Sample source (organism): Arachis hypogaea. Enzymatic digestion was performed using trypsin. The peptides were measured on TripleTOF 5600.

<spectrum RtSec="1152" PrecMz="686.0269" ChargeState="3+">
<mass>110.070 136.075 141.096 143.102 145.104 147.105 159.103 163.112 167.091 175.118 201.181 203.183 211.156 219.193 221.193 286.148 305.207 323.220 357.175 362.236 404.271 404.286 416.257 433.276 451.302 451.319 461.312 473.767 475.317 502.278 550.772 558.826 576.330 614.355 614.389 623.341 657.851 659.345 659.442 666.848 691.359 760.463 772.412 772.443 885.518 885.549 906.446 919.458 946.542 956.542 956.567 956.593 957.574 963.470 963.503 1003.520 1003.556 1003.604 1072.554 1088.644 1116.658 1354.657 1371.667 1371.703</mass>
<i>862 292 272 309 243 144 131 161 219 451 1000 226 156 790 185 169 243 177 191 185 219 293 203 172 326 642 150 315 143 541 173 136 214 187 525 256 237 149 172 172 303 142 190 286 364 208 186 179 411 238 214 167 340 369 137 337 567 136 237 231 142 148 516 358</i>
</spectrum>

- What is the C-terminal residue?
  R, that is, arginine.

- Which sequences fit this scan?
  [iTRAQ8plex]-VGDDSQGHAILNELQR (confidence 99%)

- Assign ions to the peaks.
  110.070: imm H | 175.118: y1 | 286.148: y2-NH3 | 357.175: LNE internal | 404.286: b1 | 416.257: y3 | 550.772: b8++ | 576.330: b3 | 659.345: y5 | 691.359: b4 | 772.443: y6 | 885.518: y7 | 906.446: b6 | 956.542: y8 | 963.470: b7

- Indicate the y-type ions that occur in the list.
  y1, y3, y5, y6, y7 and y8.

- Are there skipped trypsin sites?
  No missed sites.